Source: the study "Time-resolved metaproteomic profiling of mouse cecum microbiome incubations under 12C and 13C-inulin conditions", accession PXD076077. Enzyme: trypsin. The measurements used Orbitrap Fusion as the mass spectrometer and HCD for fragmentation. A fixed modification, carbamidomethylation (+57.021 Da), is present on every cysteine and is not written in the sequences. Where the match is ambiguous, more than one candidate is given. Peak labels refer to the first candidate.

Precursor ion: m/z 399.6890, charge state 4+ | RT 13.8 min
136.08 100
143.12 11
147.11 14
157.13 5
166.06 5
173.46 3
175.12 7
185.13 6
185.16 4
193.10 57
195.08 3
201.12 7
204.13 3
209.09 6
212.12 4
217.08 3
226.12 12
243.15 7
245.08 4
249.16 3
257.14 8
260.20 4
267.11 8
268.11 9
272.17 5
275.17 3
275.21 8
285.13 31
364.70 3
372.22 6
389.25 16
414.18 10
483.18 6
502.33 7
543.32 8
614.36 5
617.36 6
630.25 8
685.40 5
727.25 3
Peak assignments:
y1	147.11
y2	275.21
y3	389.25
y4	502.33
y5	617.36
y3-NH3	372.22
y6-H2O++	364.70
a2	193.10
internal TD	217.08
internal NK	243.15
internal DE	245.08
internal FH-CO	257.14
internal HE	267.11
internal FH	285.13
internal FHE	414.18
internal HETD	483.18
Y immonium	136.08
Match: GYFHETDEDINKK - highly likely
Modified residues: none
Elemental formula: C70H102N18O25
Calculated monoisotopic mass: 1594.7264 Da
Mass error: +0.3 ppm
Matched intensity: 70%
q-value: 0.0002